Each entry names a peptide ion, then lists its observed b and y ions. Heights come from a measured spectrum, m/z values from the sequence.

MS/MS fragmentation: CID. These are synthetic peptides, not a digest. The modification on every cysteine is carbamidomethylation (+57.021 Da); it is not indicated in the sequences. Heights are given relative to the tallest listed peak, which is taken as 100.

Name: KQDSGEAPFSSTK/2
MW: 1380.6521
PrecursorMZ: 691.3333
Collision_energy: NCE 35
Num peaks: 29
248.160 5 y_2
257.161 7 b_2
333.676 1 y_6^2
335.193 9 y_3
369.195 3 y_7^2
372.188 20 b_3
407.190 2 b_8^2
422.225 16 y_4
459.220 3 b_4
480.725 3 b_9^2
516.241 4 b_5
524.241 1 b_10^2
569.293 6 y_5
618.281 73 b_12^2
627.286 17 y_12^2
645.284 25 b_6
666.346 100 y_6
716.321 36 b_7
737.383 66 y_7
813.374 2 b_8
866.425 11 y_8
923.447 33 y_9
960.442 15 b_9
1010.479 71 y_10
1047.474 11 b_10
1125.506 90 y_11
1134.506 8 b_11
1235.554 20 b_12
1253.564 51 y_12

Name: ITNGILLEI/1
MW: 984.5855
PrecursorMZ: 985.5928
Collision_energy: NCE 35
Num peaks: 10
386.203 2 b_4
487.313 4 y_4
499.287 12 b_5
600.397 2 y_5
612.372 22 b_6
657.418 1 y_6
725.456 37 b_7
771.461 6 y_7
854.498 100 b_8
872.509 2 y_8

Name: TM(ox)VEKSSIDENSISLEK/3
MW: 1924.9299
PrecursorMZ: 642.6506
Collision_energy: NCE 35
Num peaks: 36
249.090 14 b_2
276.155 3 y_2
348.159 5 b_3
389.239 4 y_3
390.184 2 b_7^2
395.719 1 y_7^2
446.726 3 b_8^2
460.240 3 y_8^2
476.271 26 y_4
477.201 11 b_4
504.239 21 b_9^2
517.754 6 y_9^2
568.761 14 b_10^2
574.296 7 y_10^2
589.356 17 y_5
605.296 3 b_5
617.812 1 y_11^2
625.782 7 b_11^2
661.328 5 y_12^2
669.298 6 b_12^2
676.388 18 y_6
692.328 2 b_6
725.375 7 y_13^2
769.356 2 b_14^2
779.360 8 b_7
789.896 40 y_14^2
790.430 5 y_7
825.898 2 b_15^2
839.431 100 y_15^2
890.419 3 b_16^2
892.444 10 b_8
912.948 4 y_16^2
919.473 11 y_8
1007.471 4 b_9
1034.500 20 y_9
1136.514 2 b_10

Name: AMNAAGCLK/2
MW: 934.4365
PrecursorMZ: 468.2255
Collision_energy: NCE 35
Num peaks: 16
147.113 6 y_1
203.085 21 b_2
260.197 2 y_2
317.128 13 b_3
367.187 21 y_7^2
388.165 29 b_4
420.228 5 y_3
432.707 8 y_8^2
459.202 100 b_5
477.249 46 y_4
516.224 2 b_6
548.286 56 y_5
619.323 27 y_6
676.254 1 b_7
733.366 98 y_7
789.338 31 b_8